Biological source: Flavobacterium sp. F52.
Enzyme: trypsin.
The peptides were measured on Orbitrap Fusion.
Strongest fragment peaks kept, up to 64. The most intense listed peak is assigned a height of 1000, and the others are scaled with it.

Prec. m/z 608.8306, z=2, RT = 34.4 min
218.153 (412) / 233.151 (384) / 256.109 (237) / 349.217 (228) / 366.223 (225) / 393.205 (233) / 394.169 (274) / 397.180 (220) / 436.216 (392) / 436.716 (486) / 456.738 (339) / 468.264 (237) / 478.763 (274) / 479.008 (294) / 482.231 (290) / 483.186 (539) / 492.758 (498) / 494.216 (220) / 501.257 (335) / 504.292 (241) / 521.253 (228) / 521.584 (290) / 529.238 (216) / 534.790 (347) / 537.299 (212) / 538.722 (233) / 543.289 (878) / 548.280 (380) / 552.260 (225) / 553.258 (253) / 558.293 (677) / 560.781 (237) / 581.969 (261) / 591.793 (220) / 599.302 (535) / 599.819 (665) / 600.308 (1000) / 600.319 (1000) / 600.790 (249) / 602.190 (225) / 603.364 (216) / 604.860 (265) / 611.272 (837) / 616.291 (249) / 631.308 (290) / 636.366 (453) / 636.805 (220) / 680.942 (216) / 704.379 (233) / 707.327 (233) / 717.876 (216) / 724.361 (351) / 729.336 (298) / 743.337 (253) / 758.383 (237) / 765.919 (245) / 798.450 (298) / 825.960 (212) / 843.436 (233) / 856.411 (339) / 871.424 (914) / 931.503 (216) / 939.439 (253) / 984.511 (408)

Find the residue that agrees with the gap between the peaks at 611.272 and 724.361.
A residue mass of 113.084, that of leucine or isoleucine (L/I), matches the observed gap of 113.089.

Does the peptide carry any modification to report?
No, nothing to report.

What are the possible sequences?
KSHEELFITI
Probability correct: 99%

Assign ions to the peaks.
y2 +TI 233.151
y8++ 501.257
b4 482.231
b5 +E 611.272
b6 +L 724.361
b7 +F 871.424
b7++ 436.216
b8 +I 984.511
b8++ 492.758
b9++ +T 543.289
b6-NH3 707.327
a7 843.436
precursor-H2O++ 599.819
precursor-NH3++ 600.319

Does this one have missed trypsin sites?
Missed cleavage count: 1; located after K1.

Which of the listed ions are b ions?
b4, b5, b6, b7, b8 and b9.